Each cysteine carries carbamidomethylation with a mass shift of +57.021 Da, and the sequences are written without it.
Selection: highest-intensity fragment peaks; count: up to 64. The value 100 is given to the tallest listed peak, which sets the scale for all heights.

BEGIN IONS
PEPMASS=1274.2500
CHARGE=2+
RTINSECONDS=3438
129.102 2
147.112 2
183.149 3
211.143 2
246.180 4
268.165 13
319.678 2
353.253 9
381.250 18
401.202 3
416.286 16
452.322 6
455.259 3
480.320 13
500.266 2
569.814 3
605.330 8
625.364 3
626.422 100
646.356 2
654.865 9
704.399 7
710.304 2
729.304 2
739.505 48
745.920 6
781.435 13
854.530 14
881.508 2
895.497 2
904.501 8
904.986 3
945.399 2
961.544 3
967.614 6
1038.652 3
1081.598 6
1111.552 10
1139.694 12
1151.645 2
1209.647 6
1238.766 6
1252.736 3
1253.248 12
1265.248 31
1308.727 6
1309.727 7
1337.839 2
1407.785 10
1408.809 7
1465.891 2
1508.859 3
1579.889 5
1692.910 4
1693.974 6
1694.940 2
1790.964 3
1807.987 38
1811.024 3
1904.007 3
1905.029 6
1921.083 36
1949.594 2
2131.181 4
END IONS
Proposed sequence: [Acetyl]-KVGEAVQNTLGAVVTAIDIPLGLVK, 60% / K[Acetyl]VGEAVQNTLGAVVTAIDIPLGLVK, 25%
Protein match: Zinc finger FYVE domain-containing protein 1 (ZFYVE1, Q9HBF4); Location: 680-704
Peaks accounted for for the leading candidate: 129.102 = y1-H2O | 147.112 = y1 | 183.149 = internal IP-CO | 211.143 = internal IP | 246.180 = y2 | 268.165 = internal PLG | 381.250 = internal IPLG | 401.202 = internal TAID | 416.286 = y4 | 626.422 = y6 | 646.356 = b13-H2O^2 | 739.505 = y7 | 854.530 = y8 | 904.986 = b18^2 | 967.614 = y9 | 1038.652 = y10 | 1139.694 = y11 | 1151.645 = b23^2 | 1238.766 = y12 | 1337.839 = y13 | 1465.891 = y15 | 1790.964 = b18-H2O | 1905.029 = b19-NH3

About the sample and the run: The specimen is from Homo sapiens. The proteins were cleaved with trypsin. Fragmentation type: HCD.